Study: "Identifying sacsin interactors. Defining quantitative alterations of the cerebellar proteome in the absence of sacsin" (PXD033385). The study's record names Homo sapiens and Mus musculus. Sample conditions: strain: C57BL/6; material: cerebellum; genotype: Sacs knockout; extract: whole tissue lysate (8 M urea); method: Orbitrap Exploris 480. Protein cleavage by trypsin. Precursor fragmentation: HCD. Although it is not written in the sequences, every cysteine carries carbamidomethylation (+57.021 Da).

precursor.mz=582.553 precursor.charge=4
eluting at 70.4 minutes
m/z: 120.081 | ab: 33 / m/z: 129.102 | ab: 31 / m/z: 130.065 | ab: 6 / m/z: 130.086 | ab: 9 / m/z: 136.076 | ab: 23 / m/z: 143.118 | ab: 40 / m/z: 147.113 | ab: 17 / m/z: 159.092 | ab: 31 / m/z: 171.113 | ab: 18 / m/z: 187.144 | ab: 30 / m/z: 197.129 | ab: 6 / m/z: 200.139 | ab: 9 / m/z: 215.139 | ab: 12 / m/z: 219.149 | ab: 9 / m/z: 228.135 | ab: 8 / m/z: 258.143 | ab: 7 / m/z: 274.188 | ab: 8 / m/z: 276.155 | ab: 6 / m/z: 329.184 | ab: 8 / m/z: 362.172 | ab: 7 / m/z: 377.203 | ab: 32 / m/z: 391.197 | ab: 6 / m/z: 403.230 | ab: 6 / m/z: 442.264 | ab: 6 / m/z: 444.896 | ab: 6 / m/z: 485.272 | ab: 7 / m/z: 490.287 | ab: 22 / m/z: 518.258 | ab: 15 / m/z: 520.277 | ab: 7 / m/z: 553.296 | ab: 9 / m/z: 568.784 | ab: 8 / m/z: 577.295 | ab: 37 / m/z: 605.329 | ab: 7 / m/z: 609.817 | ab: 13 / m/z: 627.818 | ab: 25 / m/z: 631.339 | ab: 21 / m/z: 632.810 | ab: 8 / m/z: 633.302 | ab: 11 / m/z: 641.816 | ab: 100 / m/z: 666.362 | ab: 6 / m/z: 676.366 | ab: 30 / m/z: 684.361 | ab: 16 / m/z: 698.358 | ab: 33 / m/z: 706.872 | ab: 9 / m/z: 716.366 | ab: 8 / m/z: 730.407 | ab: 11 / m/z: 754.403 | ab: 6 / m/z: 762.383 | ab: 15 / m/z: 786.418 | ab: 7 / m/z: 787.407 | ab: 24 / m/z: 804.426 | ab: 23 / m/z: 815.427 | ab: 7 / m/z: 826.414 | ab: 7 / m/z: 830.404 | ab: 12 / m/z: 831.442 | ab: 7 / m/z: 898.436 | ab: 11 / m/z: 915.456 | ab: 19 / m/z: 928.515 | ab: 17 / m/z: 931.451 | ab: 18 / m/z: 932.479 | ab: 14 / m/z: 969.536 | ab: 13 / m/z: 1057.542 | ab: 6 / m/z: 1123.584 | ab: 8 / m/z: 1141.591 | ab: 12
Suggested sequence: KFM[Oxidation]LFREANELQQWITEK
Estimated confidence: 99%
Competing matches: none found
Modifications: oxidation on M3
Calculated monoisotopic mass: 2326.1780 Da
Matched intensity: 51%
Precursor neutral mass: 2326.183 Da
Peak identities: 641.816 [b10 2+] | 577.295 [b9 2+] | 120.081 [immonium F] | 698.358 [b11 2+] | 377.203 [y3] | 129.102 [y1-H2O] | 159.092 [immonium W] | 676.366 [y5] | 804.426 [y6] | 490.287 [y4] | 915.456 [y7-NH3] | 147.113 [y1] | 762.383 [b12 2+] | 932.479 [y7] | 633.302 [b10-NH3 2+] | 130.086 [y1-NH3] | 632.810 [b10-H2O 2+] | 568.784 [b9-NH3 2+] | 258.143 [y2-H2O] | 826.414 [b13 2+] | 520.277 [b8 2+] | 786.418 [y6-H2O] | 276.155 [y2]
Looks chimeric with: TINLYPLTNYTFGTK [z=3] - 215.139 [b2] | 329.184 [b3] | 442.264 [b4] | 553.296 [y5] | 605.329 [b5] | 716.366 [y6] | 830.404 [y7] | 931.451 [y8] | 1141.591 [y10]